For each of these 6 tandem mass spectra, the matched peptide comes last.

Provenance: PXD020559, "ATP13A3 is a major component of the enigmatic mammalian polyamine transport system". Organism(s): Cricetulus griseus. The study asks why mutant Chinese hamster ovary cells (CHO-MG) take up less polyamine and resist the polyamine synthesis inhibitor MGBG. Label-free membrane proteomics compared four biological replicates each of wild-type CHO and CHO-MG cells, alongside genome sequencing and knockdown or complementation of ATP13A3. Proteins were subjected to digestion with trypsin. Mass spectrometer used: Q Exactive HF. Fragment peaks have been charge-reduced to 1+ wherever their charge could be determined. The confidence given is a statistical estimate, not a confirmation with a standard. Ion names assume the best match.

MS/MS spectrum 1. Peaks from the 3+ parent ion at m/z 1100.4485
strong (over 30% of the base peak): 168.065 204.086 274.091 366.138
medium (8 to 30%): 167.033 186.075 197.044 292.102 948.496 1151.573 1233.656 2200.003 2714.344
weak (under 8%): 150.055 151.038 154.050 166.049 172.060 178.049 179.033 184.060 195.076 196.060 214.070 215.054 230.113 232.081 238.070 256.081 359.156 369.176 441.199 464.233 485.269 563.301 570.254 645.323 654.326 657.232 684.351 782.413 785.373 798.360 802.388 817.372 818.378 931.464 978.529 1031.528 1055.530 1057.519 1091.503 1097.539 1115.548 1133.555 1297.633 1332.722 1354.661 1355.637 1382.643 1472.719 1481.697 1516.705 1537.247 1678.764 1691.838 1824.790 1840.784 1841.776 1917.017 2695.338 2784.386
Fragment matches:
- ox NeuAc-H2O, 274.091
- ox HexNAc, 204.086
- ox HexNAc-2H2O, 168.065
- ox HexHexNAc, 366.138
- Y1, 1151.573
- ox NeuAc, 292.102
- Y0, 948.496
- ox HexNAc-H2O, 186.075
- Y1+Fuc, 1297.633
- Y4, 1678.764
- y3, 464.233
- y4, 563.301
- ox HexHexNAcNeuAc, 657.232
- Y5 isotope, 1841.776
- Y2, 1354.661
- b7-17, 785.373
- Y3, 1516.705
- b4-17, 369.176
- b6-17, 654.326
- Y5, 1840.784
- b5, 485.269
- b7, 802.388
Top candidate: N(HexNAc4Hex5Fuc1NeuAc2)ATVVWMK, probability 90%
Formula: C133H215N17O76S
Theoretical neutral mass: 3298.3202 Da

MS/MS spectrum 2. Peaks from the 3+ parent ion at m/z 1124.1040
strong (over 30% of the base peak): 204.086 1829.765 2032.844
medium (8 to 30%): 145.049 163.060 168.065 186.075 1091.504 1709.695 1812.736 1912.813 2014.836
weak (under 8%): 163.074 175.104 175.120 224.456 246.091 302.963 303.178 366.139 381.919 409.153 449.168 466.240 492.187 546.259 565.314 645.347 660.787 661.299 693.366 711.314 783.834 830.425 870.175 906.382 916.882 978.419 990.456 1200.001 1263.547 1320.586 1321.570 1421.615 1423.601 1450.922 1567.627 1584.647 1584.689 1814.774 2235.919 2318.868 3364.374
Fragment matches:
- Y1, 2032.844
- Y0, 1829.765
- ox HexNAc, 204.086
- y8, 1091.504
- ox HexNAc-2H2O, 168.065
- ox HexNAc-H2O, 186.075
- y12, 1421.615
- y3, 466.240
- Y2, 2235.919
- y13, 1584.689
- ox HexHexNAc, 366.139
- y4, 565.314
- y11, 1320.586
- y6, 830.425
- y1, 175.120
- y5, 693.366
- y12^2, 711.314
- y10, 1263.547
- y7, 990.456
- b2, 246.091
- y8^2, 546.259
- y11^2, 660.787
- y2, 303.178
- b3, 409.153
- y13-18^2, 783.834
- b4-18, 492.187
Top candidate: MN(HexNAc2Hex7)YTGGDTC(cam)HQVYQR, probability 90%
Formula: C133H208N26O71S2
Theoretical neutral mass: 3369.2906 Da

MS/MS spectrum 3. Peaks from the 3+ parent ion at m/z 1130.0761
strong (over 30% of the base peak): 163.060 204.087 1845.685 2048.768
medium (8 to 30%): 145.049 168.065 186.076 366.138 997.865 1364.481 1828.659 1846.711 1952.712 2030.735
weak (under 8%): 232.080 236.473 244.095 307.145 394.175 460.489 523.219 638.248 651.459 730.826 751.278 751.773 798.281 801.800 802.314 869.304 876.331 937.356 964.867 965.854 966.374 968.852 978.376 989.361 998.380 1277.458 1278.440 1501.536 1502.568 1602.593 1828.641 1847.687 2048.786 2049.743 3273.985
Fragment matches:
- Y0, 1845.685
- ox HexNAc, 204.087
- Y1, 2048.768
- ox HexNAc-2H2O, 168.065
- ox HexNAc-H2O, 186.076
- y11, 1364.481
- ox HexHexNAc, 366.138
- y4, 523.219
- y10, 1277.458
- y3, 394.175
- y6, 798.281
- y5, 638.248
- y12, 1501.536
- y13^2, 801.800
- y7, 869.304
- y13, 1602.593
- y12^2 isotope, 751.773
- y12^2, 751.278
- y2, 307.145
- b2, 244.095
- b7, 876.331
Top candidate: N(HexNAc2Hex7)ETHSFC(cam)TAC(cam)DESC(cam)K as its M+2 isotope, probability 90%
Formula: C129H204N24O75S3
Theoretical neutral mass: 3385.2049 Da

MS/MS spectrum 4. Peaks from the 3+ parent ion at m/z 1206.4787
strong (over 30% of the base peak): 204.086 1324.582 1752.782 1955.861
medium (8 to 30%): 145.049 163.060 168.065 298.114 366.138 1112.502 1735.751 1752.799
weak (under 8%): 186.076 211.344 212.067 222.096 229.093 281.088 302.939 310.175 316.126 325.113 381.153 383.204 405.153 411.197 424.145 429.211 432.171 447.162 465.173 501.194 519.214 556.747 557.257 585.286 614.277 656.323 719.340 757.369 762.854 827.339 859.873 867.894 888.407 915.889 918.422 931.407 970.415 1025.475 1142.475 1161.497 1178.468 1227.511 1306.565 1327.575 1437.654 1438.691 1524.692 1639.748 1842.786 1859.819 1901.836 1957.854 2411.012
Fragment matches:
- y12, 1324.582
- ox HexNAc, 204.086
- Y0, 1752.782
- Y1, 1955.861
- ox HexNAc-2H2O, 168.065
- b3-18, 298.114
- y10, 1112.502
- ox HexHexNAc, 366.138
- b4-18, 411.197
- ox HexNAc-H2O, 186.076
- y8, 888.407
- b2, 229.093
- y12-18, 1306.565
- y14, 1524.692
- b3, 316.126
- y7, 757.369
- b2-17, 212.067
- y9, 1025.475
- y14^2, 762.854
- y13, 1437.654
- y6, 656.323
- y13^2, 719.340
- y11, 1227.511
- y5, 585.286
- y11^2, 614.277
- b4, 429.211
- y2, 310.175
- y10^2, 556.747
Top candidate: N(HexNAc2Hex9)NSIPDSHMTASSTYK, probability 90%
Formula: C142H229N23O83S
Theoretical neutral mass: 3616.4126 Da
Taxon: Cricetulus griseus

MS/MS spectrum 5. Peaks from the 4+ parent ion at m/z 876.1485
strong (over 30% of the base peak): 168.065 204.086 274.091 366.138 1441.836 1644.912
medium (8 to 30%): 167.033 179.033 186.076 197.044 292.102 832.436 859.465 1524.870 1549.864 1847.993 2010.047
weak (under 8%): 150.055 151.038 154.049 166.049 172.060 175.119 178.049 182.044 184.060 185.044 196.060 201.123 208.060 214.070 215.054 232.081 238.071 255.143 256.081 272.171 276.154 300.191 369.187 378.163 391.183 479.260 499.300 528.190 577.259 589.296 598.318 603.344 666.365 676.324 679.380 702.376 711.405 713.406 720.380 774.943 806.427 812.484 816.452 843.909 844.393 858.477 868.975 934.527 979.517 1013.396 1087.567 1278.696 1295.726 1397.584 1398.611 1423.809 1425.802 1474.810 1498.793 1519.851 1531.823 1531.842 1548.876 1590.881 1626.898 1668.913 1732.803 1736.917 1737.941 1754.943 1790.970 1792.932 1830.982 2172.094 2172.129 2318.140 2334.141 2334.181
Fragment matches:
- Y1, 1644.912
- ox HexNAc, 204.086
- ox NeuAc-H2O, 274.091
- ox HexNAc-2H2O, 168.065
- ox HexHexNAc, 366.138
- Y0, 1441.836
- ox HexNAc-H2O, 186.076
- Y2, 1847.993
- ox NeuAc, 292.102
- Y3, 2010.047
- Y4, 2172.094
- Y1+Fuc, 1790.970
- ox Hex2HexNAc, 528.190
- b12, 1295.726
- y5, 603.344
- Y5, 2334.141
- b7, 711.405
- b6, 598.318
- b12-17, 1278.696
Top candidate: VAGQELLKNQTLK, glycosylated (about 2060 Da of glycan, composition uncertain), probability 90%

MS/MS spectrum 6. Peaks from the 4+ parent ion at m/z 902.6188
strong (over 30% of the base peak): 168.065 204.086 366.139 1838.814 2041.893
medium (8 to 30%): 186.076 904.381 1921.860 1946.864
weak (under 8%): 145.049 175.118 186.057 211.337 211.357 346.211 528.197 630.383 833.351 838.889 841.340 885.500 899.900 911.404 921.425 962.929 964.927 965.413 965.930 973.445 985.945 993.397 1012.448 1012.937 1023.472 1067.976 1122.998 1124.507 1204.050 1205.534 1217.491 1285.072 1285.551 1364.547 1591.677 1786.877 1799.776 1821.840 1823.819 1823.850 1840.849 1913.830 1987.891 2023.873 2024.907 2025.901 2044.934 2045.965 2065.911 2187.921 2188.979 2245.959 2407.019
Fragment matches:
- Y1, 2041.893
- ox HexNAc, 204.086
- ox HexNAc-2H2O, 168.065
- ox HexHexNAc, 366.139
- Y0, 1838.814
- ox HexNAc-H2O, 186.076
- Y3, 2407.019
- Y2^2, 1122.998
- b13, 1591.677
- b10, 1217.491
- b11, 1364.547
- ox Hex2HexNAc, 528.197
- b7, 833.351
- Y1+Fuc, 2187.921
Top candidate: KDTC(cam)AQEC(cam)SHFN(HexNAc4Hex5Fuc1)LTK, probability 90%
Formula: C143H231N27O76S2
Theoretical neutral mass: 3606.4482 Da
Taxon: Cricetulus griseus